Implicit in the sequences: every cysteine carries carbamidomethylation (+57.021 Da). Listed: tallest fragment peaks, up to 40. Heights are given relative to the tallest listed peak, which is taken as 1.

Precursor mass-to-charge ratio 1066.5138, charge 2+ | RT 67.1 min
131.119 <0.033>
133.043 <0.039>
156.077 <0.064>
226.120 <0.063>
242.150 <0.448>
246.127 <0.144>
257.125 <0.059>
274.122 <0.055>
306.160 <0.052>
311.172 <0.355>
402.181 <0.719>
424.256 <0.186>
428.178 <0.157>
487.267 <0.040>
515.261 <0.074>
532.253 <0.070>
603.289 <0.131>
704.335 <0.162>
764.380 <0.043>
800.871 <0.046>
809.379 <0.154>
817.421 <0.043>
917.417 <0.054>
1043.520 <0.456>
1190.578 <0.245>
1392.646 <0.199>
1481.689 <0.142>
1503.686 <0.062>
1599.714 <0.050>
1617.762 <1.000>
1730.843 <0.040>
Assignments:
156.077: y1
257.125: y2
532.253: y5
603.289: y6
704.335: y7
817.421: y8
1043.520: y10
1190.578: y11
1392.646: y13
1617.762: y15
809.379: y15++
1730.843: y16
242.150: b2
402.181: b3
515.261: b4
1503.686: y14-NH3
800.871: y15-NH3++
487.267: a4
226.120: PQ internal
246.127: CL-CO internal
274.122: CL internal
428.178: PQSD internal
133.043: immonium C(cam)
Best candidate: LQCLPQSDFPELTAGAFTH (prob. 99%)
PTMs: only the fixed ones
Chemical formula: C95H142N24O30S
Observed mass: 2131.013 Da

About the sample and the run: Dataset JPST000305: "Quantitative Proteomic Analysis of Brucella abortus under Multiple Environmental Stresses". Sample species: Brucella abortus. Experimental condition: strain: 104-M; material: cells. The proteins underwent trypsin digestion. Instrument for these spectra: Q Exactive.